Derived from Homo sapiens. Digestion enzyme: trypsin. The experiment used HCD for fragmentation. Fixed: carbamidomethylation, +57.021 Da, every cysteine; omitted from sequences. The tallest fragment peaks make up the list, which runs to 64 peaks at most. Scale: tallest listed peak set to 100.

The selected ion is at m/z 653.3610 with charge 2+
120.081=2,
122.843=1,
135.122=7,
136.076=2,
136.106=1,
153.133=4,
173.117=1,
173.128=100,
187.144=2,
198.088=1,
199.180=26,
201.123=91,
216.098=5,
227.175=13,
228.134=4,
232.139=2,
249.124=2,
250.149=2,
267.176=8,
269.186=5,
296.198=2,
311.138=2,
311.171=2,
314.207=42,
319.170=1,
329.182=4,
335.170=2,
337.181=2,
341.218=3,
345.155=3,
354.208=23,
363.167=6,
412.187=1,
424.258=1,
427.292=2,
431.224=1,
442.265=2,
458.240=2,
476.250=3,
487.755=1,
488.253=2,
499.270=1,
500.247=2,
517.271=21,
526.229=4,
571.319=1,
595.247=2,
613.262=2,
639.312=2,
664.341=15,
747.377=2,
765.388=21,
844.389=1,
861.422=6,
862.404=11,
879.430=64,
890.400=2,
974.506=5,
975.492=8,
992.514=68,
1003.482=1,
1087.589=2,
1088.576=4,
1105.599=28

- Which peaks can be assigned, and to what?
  {"a2+": 173.128, "b2+": 201.123, "y8+": 992.514, "y7+": 879.430, "b3+": 314.207, "y9+": 1105.599, "internal-LI-CO": 199.180, "y3+": 354.208, "y4+": 517.271, "y6+": 765.388, "y5+": 664.341, "internal-LI": 227.175, "y7-NH3+": 862.404, "y8-NH3+": 975.492, "y2+": 267.176, "y1-H2O+": 135.122, "y7-H2O+": 861.422, "internal-NTF": 363.167, "internal-NT": 216.098, "y8-H2O+": 974.506, "internal-INT": 329.182, "y1+": 153.133, "y9-NH3+": 1088.576, "internal-NTFY": 526.229, "internal-IN": 228.134, "internal-NTF-H2O": 345.155, "internal-INTF": 476.250, "internal-IIN": 341.218, "Imm-Y": 136.076, "b4+": 427.292, "y2-NH3+": 250.149, "Imm-F": 120.081, "y3-NH3+": 337.181, "y6-H2O+": 747.377, "internal-IINT": 442.265, "internal-INT-H2O": 311.171, "y4-NH3+": 500.247, "y9-H2O+": 1087.589, "internal-TF": 249.124, "internal-FY": 311.138, "b3-H2O+": 296.198, "y8-H2O++ isotope": 488.253, "y8-H2O++": 487.755, "internal-TFY": 412.187, "internal-NT-H2O": 198.088, "y1-NH3+": 136.106}

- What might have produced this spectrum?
  1. SLIINTFYSNK(+6), 99%

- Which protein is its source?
  Heat shock protein HSP 90-alpha A2 (HSP90AA2P, Q14568), residues 31 to 41; it is shared, with other genes numbering 4.

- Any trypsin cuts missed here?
  None were missed.

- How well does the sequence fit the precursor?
  m/z (calc) = 653.3609; error = +0.2 ppm.